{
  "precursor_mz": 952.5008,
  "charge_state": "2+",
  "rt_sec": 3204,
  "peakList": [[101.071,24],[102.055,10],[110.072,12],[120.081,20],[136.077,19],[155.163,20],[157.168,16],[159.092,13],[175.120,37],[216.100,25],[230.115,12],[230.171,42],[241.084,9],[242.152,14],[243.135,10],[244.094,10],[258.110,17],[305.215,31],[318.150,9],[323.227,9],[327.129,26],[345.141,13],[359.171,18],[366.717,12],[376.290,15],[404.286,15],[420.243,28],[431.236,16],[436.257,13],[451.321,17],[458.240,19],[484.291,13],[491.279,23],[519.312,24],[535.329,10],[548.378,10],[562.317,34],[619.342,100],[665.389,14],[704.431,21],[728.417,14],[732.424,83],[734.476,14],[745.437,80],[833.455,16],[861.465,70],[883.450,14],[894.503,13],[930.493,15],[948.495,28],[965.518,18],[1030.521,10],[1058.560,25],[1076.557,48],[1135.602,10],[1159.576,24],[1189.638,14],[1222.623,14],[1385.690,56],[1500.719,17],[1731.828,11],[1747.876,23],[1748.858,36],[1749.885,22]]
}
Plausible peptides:
1. [TMTpro]-VDYSGGFEPFNVLR [0.99]
Chemical formula: C82[13C]7H131N19[15N]2O25 | Calculated mass: 1902.9801 Da | Precursor error: +3.7 ppm | Matched intensity: 31% | Protein: Double-strand break repair protein MRE11 (Mre11, Q61216)
Assignments: 745.437 y(6)+ | 1385.690 y(12)+ | 175.120 y(1)+ | 305.215 cleaved tag | 1159.576 b(8)+ | 519.312 b(2)+ | 120.081 Imm-F | 136.077 Imm-Y | 458.240 int(PFNV) | 359.171 int(PFN) | 1500.719 y(13)+ | 404.286 b(1)+ | 376.290 a(1)+ | 728.417 y(6)-NH3+ | 1222.623 y(11)+ | 883.450 b(6)+ | 484.291 y(4)-NH3+ | 102.055 Imm-E | 1030.521 b(7)+ | 1135.602 y(10)+

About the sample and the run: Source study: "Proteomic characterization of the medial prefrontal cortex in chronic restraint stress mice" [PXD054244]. Species: Mus musculus. Sample conditions: material: medial prefrontal cortex. The peptides result from digestion with trypsin. Tandem mass spectra were obtained on Orbitrap Fusion Lumos.